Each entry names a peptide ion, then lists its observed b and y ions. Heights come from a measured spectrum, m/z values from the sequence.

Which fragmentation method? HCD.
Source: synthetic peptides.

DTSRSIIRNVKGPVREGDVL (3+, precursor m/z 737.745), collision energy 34
132.1019 307 y1
217.0819 230 b2
231.1703 115 y2
460.2150 154 b4
465.2618 384 b8^2+
522.2833 307 b9^2+
535.3036 154 y10^2+
571.8174 115 b10^2+
635.8649 192 b11^2+
660.3311 192 b6
688.3624 192 y6
773.4152 230 b7
832.9940 154 y15^2+
876.5099 461 y16^2+
884.4836 307 y8
941.5051 999 y9
1069.6000 538 y10
1282.7114 230 y12

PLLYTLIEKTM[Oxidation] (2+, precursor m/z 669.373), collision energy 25
166.0532 809 y1
211.1441 999 b2
267.1009 230 y2
324.2282 879 b3
395.1959 330 y3
487.2915 330 b4
524.2385 350 y4
637.3225 679 y5
701.4232 200 b6
750.4066 360 y6
851.4543 879 y7
1014.5176 879 y8
1127.6017 569 y9

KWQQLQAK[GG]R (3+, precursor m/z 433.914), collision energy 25
175.1190 80 y1
222.1237 10 b3^2+
244.6506 40 y3^2+
286.1530 140 b4^2+
308.6799 40 y4^2+
315.1815 40 b2
342.6950 100 b5^2+
365.2219 60 y5^2+
406.7243 30 b6^2+
417.2568 200 y2
429.2512 20 y6^2+
442.2429 20 b7^2+
443.2401 160 b3
488.2939 999 y3
493.2805 20 y7^2+
571.2987 629 b4
586.3202 40 y8^2+
616.3525 839 y4
684.3828 230 b5
729.4366 90 y5
812.4413 30 b6
857.4952 20 y6

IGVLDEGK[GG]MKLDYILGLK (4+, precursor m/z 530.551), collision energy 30
147.1128 160 y1
171.1128 170 b2
215.6548 40 y4^2+
260.1969 60 y2
270.1812 170 b3
317.2183 200 y3
430.3024 300 y4
498.2922 80 b5
543.3865 120 y5
597.3517 80 y10^2+
617.3412 230 y15^3+
669.3712 130 y17^3+
706.4498 80 y6
718.4207 80 y11^2+
746.9315 300 y12^2+
788.9056 90 b13^2+
811.4528 370 y13^2+
821.4767 100 y7
845.4476 40 b14^2+
868.9662 999 y14^2+
925.5082 879 y15^2+
926.4942 470 b8
934.5608 80 y8

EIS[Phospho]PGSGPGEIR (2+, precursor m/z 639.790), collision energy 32
175.1190 250 y1
243.1339 90 b2
288.2030 470 y2
410.1323 40 b3
417.2456 30 y3
435.2274 460 y9^2+
474.2671 70 y4
571.3198 589 y5
628.3413 999 y6
715.3734 969 y7
772.3948 879 y8
869.4476 809 y9
1036.4459 50 y10